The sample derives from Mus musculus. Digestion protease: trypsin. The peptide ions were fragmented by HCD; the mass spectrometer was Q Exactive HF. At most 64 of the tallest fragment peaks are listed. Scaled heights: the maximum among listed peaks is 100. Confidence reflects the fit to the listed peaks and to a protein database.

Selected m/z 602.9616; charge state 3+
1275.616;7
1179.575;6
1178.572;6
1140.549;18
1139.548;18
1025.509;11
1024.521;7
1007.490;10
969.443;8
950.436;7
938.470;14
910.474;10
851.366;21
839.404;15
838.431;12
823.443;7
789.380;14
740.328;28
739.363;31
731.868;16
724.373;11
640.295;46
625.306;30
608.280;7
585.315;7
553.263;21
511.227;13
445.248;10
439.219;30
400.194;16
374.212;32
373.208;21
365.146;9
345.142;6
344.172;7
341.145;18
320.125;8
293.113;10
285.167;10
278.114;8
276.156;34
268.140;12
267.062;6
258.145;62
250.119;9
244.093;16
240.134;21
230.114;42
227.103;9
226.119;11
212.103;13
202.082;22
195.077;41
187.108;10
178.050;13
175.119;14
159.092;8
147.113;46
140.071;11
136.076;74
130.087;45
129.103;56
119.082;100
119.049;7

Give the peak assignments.
147.113 (y1 +K) | 276.156 (y2 +E) | 439.219 (y3 +Y) | 553.263 (y4 +N) | 640.295 (y5 +S) | 739.363 (y6 +V) | 838.431 (y7 +V) | 1178.572 (y10 +PQD) | 731.868 (y12++ +QR) | 789.380 (y13++ +D) | 230.114 (b2 +TQ) | 345.142 (b3 +D) | 969.443 (b8) | 129.103 (y1-H2O) | 130.087 (y1-NH3) | 258.145 (y2-H2O) | 212.103 (b2-H2O) | 341.145 (internal-PQD) | 365.146 (internal-SNY) | 400.194 (internal-DQR) | 136.076 (immonium Y) | 1179.575 (y10 13C)

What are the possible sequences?
TQDQRPQDVVSNYEK
How sure: 0.99

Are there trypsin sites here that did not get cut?
No, none.